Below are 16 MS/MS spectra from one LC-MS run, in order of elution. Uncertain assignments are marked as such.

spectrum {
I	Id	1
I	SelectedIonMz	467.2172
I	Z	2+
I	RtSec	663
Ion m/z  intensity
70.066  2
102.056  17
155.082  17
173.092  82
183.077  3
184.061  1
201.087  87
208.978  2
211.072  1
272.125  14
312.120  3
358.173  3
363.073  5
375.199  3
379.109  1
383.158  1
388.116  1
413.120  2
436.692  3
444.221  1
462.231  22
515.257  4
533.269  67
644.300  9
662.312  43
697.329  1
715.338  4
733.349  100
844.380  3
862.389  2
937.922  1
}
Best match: AEAEASREA 0.99
Calculated mass: 932.4199 Da | Backbone bonds with an ion: 8 of 8 | Source protein: Stomatin (STOM, P27105) | Order taken from the database: none
Peak identities: 733.349 is y7, 201.087 is b2, 173.092 is a2, 533.269 is y5, 662.312 is y6, 462.231 is y4, 102.056 is imm. E, 272.125 is b3, 644.300 is y6-18, 515.257 is y5-18, 715.338 is b7, 183.077 is b2-18, 375.199 is y3, 844.380 is b8, 358.173 is b7^2, 862.389 is y8, 444.221 is y4-18, 697.329 is b7-18, 383.158 is b4-18

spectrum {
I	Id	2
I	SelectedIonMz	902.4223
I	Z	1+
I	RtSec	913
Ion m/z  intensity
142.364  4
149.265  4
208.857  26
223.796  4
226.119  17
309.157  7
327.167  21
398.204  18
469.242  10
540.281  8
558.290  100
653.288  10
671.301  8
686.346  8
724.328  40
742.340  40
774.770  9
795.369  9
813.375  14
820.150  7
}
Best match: SEQPQTAAA 0.99
Calculated mass: 901.4141 Da | Backbone bonds with an ion: 5 of 8 | Source protein: V-type proton ATPase subunit H (ATP6V1H, Q9UI12) | Order taken from the database: S1-E2, P4-T6
Peak identities: 558.290 is y6, 724.328 is b7-18, 742.340 is b7, 327.167 is PQT internal, 398.204 is PQTA internal, 226.119 is QP internal, 813.375 is b8, 469.242 is PQTAA internal, 653.288 is b6-18, 795.369 is b8-18, 671.301 is b6, 686.346 is y7, 540.281 is y6-18, 309.157 is PQT-18 internal

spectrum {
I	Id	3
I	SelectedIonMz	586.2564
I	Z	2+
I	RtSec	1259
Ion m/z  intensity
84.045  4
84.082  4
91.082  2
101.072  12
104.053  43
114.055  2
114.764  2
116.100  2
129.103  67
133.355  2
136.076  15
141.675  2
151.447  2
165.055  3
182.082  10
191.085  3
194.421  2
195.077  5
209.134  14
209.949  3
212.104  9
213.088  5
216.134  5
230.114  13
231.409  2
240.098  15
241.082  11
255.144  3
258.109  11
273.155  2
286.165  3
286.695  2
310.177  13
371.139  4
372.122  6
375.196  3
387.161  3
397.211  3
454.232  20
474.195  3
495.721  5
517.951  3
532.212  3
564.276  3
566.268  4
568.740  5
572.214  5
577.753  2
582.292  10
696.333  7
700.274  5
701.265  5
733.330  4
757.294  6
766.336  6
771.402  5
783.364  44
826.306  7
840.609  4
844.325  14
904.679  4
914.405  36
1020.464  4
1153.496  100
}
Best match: QEMSNQGSKY 0.99
Calculated mass: 1170.4975 Da | Backbone bonds with an ion: 8 of 9 | Source protein: Clusterin (CLU, P10909) | Order taken from the database: Q1-E2
Peak identities: 783.364 is y7, 104.053 is imm. M, 914.405 is y8, 454.232 is y4, 240.098 is b2-18, 136.076 is imm. Y, 844.325 is b8-18, 310.177 is y2, 230.114 is a2, 101.072 is a1, 241.082 is b2-17, 258.109 is b2, 582.292 is y5, 182.082 is y1, 696.333 is y6, 372.122 is b3-17, 757.294 is b7-18, 766.336 is y7-17, 216.134 is SK internal, 700.274 is b6-18, 572.214 is b5-18, 495.721 is b9^2, 701.265 is b6-17, 84.045 is imm. E-18, 84.082 is imm. K-17, 371.139 is b3-18, 564.276 is y5-18, 397.211 is y3, 255.144 is GSK-18 internal, 387.161 is SNQG internal, 273.155 is GSK internal

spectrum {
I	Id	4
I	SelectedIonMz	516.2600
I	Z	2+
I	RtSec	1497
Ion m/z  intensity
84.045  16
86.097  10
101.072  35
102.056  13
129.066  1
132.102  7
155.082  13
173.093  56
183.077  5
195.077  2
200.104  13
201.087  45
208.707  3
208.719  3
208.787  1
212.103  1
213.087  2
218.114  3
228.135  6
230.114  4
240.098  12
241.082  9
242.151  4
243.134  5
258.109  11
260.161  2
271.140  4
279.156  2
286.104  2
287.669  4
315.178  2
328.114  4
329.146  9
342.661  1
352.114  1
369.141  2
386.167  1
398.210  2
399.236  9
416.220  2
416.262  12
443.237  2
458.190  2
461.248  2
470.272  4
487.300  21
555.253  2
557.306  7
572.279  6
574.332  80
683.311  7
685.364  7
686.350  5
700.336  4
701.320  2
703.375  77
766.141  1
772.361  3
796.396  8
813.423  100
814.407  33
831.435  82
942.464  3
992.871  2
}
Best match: AEQESARQL 0.99
Calculated mass: 1030.5043 Da | Backbone bonds with an ion: 7 of 8 | Source protein: Plectin (PLEC, Q15149) | Order taken from the database: A1-E2
Peak identities: 813.423 is y7-18, 831.435 is y7, 574.332 is y5, 703.375 is y6, 173.093 is a2, 201.087 is b2, 101.072 is imm. Q, 814.407 is y7-17, 487.300 is y4, 84.045 is imm. E-18, 102.056 is imm. E, 416.262 is y3, 240.098 is EQ-18 internal, 258.109 is EQ internal, 86.097 is imm. L/I, 399.236 is y3-17, 329.146 is b3, 685.364 is y6-18, 557.306 is y5-17, 132.102 is y1, 243.134 is y2-17, 183.077 is b2-18, 686.350 is y6-17, 242.151 is y2-18, 230.114 is EQ-28 internal, 470.272 is y4-17, 287.669 is y5^2, 772.361 is b7, 942.464 is y8-18, 416.220 is y7^2, 279.156 is y5-17^2, 458.190 is b4, 260.161 is y2, 443.237 is SARQ internal, 315.178 is SAR internal

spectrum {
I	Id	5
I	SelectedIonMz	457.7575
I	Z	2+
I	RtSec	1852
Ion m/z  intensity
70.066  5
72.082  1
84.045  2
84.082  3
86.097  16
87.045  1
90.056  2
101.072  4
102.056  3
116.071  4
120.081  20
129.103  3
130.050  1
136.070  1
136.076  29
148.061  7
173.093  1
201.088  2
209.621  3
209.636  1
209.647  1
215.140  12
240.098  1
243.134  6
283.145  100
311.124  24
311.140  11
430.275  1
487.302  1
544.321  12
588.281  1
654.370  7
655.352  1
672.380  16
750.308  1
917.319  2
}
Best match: LEQGGLRAA 0.70 / ELQGIRQA 0.25
Another sequence also explains some of the peaks.
Peak identities under the best match: 86.097 is imm. L/I, 672.380 is y7, 215.140 is a2, 544.321 is y6, 243.134 is b2, 101.072 is imm. Q, 102.056 is imm. E, 84.045 is imm. E-18, 90.056 is y1, 487.302 is y5, 655.352 is y7-17, 430.275 is y4

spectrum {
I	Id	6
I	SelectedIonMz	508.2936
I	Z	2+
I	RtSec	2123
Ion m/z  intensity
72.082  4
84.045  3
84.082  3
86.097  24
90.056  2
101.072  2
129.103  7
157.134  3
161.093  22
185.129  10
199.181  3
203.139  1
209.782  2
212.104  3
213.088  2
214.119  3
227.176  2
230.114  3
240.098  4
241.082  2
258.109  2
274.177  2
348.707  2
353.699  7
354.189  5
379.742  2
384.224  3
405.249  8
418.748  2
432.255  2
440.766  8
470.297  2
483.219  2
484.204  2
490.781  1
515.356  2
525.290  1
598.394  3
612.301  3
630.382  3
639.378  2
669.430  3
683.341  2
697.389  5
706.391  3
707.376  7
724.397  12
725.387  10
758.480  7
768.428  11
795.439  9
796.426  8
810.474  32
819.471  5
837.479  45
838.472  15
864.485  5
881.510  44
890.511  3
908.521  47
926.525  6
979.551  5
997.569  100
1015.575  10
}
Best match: QEKDKLLAA 0.99
Calculated mass: 1014.5710 Da | Backbone bonds with an ion: 6 of 8 | Source protein: Kinectin (KTN1, Q86UP2) | Order taken from the database: Q1-E2, K5-L6
Peak identities: 908.521 is b8-18, 837.479 is b7-18, 86.097 is imm. L/I, 161.093 is y2, 838.472 is b7-17, 724.397 is b6-18, 725.387 is b6-17, 1015.575 is p, 758.480 is y7, 926.525 is b8, 240.098 is b2-18, 84.082 is imm. K-17, 230.114 is a2, 612.301 is b5-17, 630.382 is y6, 84.045 is imm. E-18, 274.177 is y3, 101.072 is a1, 484.204 is b4-17, 90.056 is y1, 483.219 is b4-18, 241.082 is b2-17, 515.356 is y5, 379.742 is y7^2, 470.297 is DKLL internal, 258.109 is b2

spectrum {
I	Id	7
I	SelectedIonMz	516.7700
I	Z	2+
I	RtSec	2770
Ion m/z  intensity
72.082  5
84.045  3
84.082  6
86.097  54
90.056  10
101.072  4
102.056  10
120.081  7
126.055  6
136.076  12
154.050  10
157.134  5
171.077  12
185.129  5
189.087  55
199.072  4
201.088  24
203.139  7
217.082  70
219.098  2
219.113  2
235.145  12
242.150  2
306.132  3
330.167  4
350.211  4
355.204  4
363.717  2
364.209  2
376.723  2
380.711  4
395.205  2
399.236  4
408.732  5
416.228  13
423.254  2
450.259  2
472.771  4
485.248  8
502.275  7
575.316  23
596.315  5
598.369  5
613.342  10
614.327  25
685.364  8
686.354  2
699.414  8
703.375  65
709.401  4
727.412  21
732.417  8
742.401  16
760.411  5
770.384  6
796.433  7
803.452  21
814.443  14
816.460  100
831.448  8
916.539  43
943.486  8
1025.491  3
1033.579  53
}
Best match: SEIQRLSEA 0.99
Calculated mass: 1031.5247 Da | Backbone bonds with an ion: 7 of 8 | Source protein: Angiomotin-like protein 2 (AMOTL2, Q9Y2J4) | Order taken from the database: S1-E2
Peak identities: 816.460 is y7, 217.082 is b2, 703.375 is y6, 189.087 is a2, 86.097 is imm. L/I, 614.327 is b5, 201.088 is y2-18, 575.316 is y5, 727.412 is b6, 814.443 is b7, 90.056 is y1, 102.056 is imm. E, 699.414 is a6, 685.364 is y6-18, 943.486 is b8, 796.433 is b7-18, 596.315 is b5-18, 408.732 is y7^2, 355.204 is b6-18^2, 199.072 is b2-18, 709.401 is b6-18, 330.167 is b3, 101.072 is imm. Q, 84.045 is imm. E-18, 306.132 is y3, 686.354 is y6-17, 242.150 is IQ internal, 364.209 is b6^2, 219.098 is y2
Another precursor seems to contribute: REAQKFALA (2+), giving 203.139 is y2, 485.248 is b4, 613.342 is b5, 760.411 is b6, 831.448 is b7

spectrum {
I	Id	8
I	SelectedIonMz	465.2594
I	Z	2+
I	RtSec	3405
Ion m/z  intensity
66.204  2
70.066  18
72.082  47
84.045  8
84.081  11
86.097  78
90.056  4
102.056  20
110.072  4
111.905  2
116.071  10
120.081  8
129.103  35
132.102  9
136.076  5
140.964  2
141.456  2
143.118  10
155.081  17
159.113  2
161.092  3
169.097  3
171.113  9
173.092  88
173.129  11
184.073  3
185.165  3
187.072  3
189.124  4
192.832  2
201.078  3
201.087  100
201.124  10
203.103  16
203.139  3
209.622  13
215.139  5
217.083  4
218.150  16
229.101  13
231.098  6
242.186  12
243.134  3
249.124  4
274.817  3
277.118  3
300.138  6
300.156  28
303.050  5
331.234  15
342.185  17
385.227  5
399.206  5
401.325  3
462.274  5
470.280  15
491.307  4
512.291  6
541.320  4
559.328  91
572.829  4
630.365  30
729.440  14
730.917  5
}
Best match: AEVAPMLKA 0.99
Calculated mass: 928.5052 Da | Backbone bonds with an ion: 7 of 8 | Source protein: Kelch-like protein 21 (KLHL21, Q9UJP4) | Order taken from the database: A1-E2
Peak identities: 201.087 is b2, 559.328 is y5, 173.092 is a2, 86.097 is imm. L/I, 72.082 is imm. V, 630.365 is y6, 300.156 is b3, 102.056 is imm. E, 70.066 is imm. P, 342.185 is PML internal, 218.150 is y2, 331.234 is y3, 470.280 is PMLK internal, 729.440 is y7, 229.101 is PM internal, 242.186 is LK internal, 84.081 is imm. K-17, 143.118 is VA-28 internal, 201.124 is y2-17, 171.113 is VA internal, 84.045 is imm. E-18, 300.138 is APM internal, 462.274 is y4, 399.206 is VAPM internal, 90.056 is y1, 169.097 is AP internal

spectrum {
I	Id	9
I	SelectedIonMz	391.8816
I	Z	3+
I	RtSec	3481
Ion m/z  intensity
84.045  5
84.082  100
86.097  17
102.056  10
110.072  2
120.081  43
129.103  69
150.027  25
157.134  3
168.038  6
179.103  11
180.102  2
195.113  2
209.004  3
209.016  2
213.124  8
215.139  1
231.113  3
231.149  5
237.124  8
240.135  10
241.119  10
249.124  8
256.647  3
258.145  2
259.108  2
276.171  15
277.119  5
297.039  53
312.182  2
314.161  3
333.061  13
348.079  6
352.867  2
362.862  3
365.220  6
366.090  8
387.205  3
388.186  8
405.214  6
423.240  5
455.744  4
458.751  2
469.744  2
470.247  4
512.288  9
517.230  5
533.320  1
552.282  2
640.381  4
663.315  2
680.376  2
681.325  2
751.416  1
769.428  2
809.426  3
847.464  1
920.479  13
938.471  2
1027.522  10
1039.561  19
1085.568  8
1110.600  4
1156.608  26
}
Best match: KEFEKFKFA 0.99
Calculated mass: 1172.6230 Da | Backbone bonds with an ion: 6 of 8 | Source protein: Ubiquitin carboxyl-terminal hydrolase 7 (USP7, Q93009) | Order taken from the database: K1-E2, F8-A9
Peak identities: 84.082 is imm. K-17, 120.081 is imm. F, 241.119 is b2-17, 1027.522 is y8-18, 240.135 is b2-18, 102.056 is imm. E, 512.288 is y4, 388.186 is b3-17, 237.124 is y2, 365.220 is y3, 405.214 is b3, 84.045 is imm. E-18, 423.240 is FKF internal, 517.230 is b4-17, 640.381 is y5, 387.205 is b3-18, 256.647 is y4^2, 809.426 is b6, 769.428 is y6, 552.282 is FEKF internal, 458.751 is y7^2, 258.145 is b2, 312.182 is y5-17^2, 751.416 is y6-18

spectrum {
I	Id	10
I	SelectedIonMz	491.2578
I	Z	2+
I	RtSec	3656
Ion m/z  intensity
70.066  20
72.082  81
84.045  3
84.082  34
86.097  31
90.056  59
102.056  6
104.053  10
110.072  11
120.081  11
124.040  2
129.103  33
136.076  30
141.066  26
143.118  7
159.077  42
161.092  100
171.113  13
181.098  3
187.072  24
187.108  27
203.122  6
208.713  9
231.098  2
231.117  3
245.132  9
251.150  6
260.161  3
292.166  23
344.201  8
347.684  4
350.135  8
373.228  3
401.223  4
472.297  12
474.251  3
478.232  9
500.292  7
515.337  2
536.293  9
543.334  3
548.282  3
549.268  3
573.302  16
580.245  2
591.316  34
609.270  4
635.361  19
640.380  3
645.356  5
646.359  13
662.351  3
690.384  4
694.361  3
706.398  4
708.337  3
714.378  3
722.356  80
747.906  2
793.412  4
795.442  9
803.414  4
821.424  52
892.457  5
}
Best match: GEYKIMVAA 0.99
Calculated mass: 980.5001 Da | Backbone bonds with an ion: 7 of 8 | Source protein: BOS complex subunit TMEM147 (TMEM147, Q9BVK8) | Order taken from the database: G1-E2
Peak identities: 161.092 is y2, 72.082 is imm. V, 722.356 is b6, 90.056 is y1, 821.424 is b7, 159.077 is a2, 84.082 is imm. K-17, 591.316 is b5, 86.097 is imm. L/I, 136.076 is imm. Y, 187.072 is b2, 292.166 is YK internal, 573.302 is b5-18, 171.113 is VA internal, 472.297 is KIMV internal, 104.053 is imm. M, 478.232 is b4, 245.132 is IM internal, 795.442 is y7, 536.293 is YKIM internal, 344.201 is IMV internal, 350.135 is b3, 143.118 is VA-28 internal, 203.122 is MV-28 internal, 102.056 is imm. E, 892.457 is b8, 803.414 is b7-18, 694.361 is a6, 231.117 is MV internal, 260.161 is y3, 84.045 is imm. E-18, 373.228 is KIM internal

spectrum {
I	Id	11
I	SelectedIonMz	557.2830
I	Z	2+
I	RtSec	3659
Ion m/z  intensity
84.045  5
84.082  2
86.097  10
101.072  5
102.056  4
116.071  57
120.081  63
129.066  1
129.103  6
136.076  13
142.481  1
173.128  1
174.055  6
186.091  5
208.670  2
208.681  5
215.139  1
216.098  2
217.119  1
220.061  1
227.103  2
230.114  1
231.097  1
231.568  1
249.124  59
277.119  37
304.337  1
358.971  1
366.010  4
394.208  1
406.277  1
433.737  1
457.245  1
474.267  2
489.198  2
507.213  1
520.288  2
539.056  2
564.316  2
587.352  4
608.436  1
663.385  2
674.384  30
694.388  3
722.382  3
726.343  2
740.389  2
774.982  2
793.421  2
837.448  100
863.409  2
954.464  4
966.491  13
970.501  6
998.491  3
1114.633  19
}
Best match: FEYSIRTTP 0.99
Calculated mass: 1112.5502 Da | Backbone bonds with an ion: 7 of 8 | Source protein: Kelch-like protein 8 (KLHL8, Q9P2G9) | Order taken from the database: R6-T7
Peak identities: 837.448 is y7, 120.081 is imm. F, 249.124 is a2, 116.071 is y1, 277.119 is b2, 674.384 is y6, 966.491 is y8, 136.076 is imm. Y, 86.097 is imm. L/I, 970.501 is a8, 84.045 is imm. E-18, 587.352 is y5, 102.056 is imm. E, 998.491 is b8, 474.267 is y4, 520.288 is YSIR internal, 217.119 is y2, 457.245 is y4-17

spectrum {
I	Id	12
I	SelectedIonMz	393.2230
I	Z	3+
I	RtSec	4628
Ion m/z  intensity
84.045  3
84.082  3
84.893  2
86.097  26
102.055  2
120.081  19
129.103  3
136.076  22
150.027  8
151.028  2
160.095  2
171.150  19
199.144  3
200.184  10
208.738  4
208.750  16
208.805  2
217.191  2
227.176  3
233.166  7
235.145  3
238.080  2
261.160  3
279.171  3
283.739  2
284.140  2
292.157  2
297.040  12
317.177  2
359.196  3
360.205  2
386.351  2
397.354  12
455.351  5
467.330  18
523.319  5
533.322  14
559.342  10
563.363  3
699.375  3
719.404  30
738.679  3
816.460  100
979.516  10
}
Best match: VVYPWMRKV 0.99
Calculated mass: 1176.6478 Da | Backbone bonds with an ion: 4 of 8 | Source protein: Homeobox protein Hox-B4 (HOXB4, P17483) | Order taken from the database: M6-V9
Peak identities: 816.460 is y6, 719.404 is y5, 136.076 is imm. Y, 171.150 is a2, 533.322 is y4, 979.516 is y7, 84.082 is imm. K-17, 199.144 is b2, 699.375 is PWMRK internal, 284.140 is PW internal, 360.205 is y5^2

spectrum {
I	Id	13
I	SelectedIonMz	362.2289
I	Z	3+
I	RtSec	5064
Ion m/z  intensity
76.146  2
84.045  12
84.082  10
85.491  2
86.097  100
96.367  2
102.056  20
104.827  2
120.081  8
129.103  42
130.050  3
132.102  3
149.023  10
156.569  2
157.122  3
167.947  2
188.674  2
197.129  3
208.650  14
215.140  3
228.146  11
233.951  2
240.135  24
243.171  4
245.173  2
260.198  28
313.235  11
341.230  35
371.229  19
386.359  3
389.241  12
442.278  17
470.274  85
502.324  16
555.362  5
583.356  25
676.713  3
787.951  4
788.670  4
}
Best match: RAIELLEKL 0.99
Calculated mass: 1083.6652 Da | Backbone bonds with an ion: 7 of 8 | Order taken from the database: R1-A2
Peak identities: 86.097 is imm. L/I, 470.274 is b4, 341.230 is b3, 260.198 is y2, 583.356 is b5, 102.056 is imm. E, 371.229 is y3-18, 442.278 is a4, 502.324 is y4, 389.241 is y3, 84.045 is imm. E-18, 313.235 is a3, 228.146 is b2, 84.082 is imm. K-17, 555.362 is a5, 243.171 is y2-17, 132.102 is y1

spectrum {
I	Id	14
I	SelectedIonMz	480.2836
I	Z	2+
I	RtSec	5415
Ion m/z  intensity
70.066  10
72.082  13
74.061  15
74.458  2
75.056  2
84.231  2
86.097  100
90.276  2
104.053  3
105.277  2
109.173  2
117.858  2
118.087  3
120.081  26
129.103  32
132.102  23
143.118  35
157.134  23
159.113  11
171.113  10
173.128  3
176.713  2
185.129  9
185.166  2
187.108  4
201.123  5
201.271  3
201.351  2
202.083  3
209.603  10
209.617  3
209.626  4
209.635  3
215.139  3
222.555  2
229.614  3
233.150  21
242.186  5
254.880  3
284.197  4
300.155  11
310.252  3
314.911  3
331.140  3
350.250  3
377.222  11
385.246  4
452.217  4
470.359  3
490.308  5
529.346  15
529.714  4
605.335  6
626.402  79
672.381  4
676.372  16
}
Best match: GIIADIKMV 0.99
Calculated mass: 958.5521 Da | Backbone bonds with an ion: 6 of 8 | Source protein: SH3 domain-binding protein 5 (SH3BP5, O60239) | Order taken from the database: G1-I2, K7-M8
Peak identities: 86.097 is imm. L/I, 143.118 is a2, 676.372 is y6, 72.082 is imm. V, 300.155 is IAD internal, 377.222 is y3, 171.113 is b2, 605.335 is y5, 490.308 is y4, 284.197 is b3, 104.053 is imm. M, 118.087 is y1

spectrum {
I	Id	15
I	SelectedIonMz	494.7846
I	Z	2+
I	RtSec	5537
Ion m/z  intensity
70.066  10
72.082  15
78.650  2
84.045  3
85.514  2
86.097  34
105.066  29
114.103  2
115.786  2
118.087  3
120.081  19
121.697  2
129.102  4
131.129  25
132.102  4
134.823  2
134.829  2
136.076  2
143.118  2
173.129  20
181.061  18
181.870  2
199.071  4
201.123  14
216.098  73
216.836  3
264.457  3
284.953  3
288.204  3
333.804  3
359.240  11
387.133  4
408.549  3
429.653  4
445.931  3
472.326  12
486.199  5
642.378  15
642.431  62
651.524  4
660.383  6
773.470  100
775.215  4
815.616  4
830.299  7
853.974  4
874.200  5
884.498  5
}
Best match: SQMGLLARL 0.99
Calculated mass: 987.5535 Da | Backbone bonds with an ion: 6 of 8 | Source protein: Centrosomal protein of 104 kDa (CEP104, O60308) | Order taken from the database: S1-Q2, G4-L5
Peak identities: 773.470 is y7, 216.098 is b2, 642.431 is y6, 86.097 is imm. L/I, 472.326 is y4, 359.240 is y3, 884.498 is y8-17, 199.071 is b2-17, 132.102 is y1, 387.133 is b4-17, 288.204 is y2, 84.045 is imm. Q-17

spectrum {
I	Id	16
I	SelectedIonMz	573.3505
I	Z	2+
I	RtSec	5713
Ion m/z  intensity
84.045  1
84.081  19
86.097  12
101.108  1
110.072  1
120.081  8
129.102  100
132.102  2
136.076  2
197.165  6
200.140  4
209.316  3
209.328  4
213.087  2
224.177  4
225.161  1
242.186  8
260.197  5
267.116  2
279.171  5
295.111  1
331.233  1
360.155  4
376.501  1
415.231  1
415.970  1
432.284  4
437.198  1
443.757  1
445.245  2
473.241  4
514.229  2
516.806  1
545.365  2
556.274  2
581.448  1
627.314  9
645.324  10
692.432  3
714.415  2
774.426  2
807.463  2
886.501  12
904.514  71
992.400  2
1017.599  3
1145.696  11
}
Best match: KLPDFLTAKL 0.99
Calculated mass: 1144.6856 Da | Backbone bonds with an ion: 9 of 9 | Source protein: Apoptosis inhibitor 5 (API5, Q9BZZ5) | Order taken from the database: none
Peak identities: 904.514 is y8, 84.081 is imm. K-17, 86.097 is imm. L/I, 886.501 is b8, 1145.696 is p, 645.324 is PDFLTA internal, 120.081 is imm. F, 242.186 is b2, 260.197 is y2, 360.155 is PDF internal, 224.177 is b2-18, 473.241 is LPDF internal, 432.284 is y4, 200.140 is AK internal, 1017.599 is y9, 692.432 is y6, 807.463 is y7, 545.365 is y5, 714.415 is b6, 213.087 is PD internal, 132.102 is y1, 331.233 is y3, 443.757 is b8^2, 101.108 is a1, 225.161 is b2-17

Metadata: Species sampled: Homo sapiens. The sample: material: ovarian tumor tissue; clinical group: high-grade serous ovarian carcinoma; extract: MHC class I immunoprecipitated peptides (W6/32). No protease step here; the peptides were measured undigested. Spectrometer: Q Exactive HF.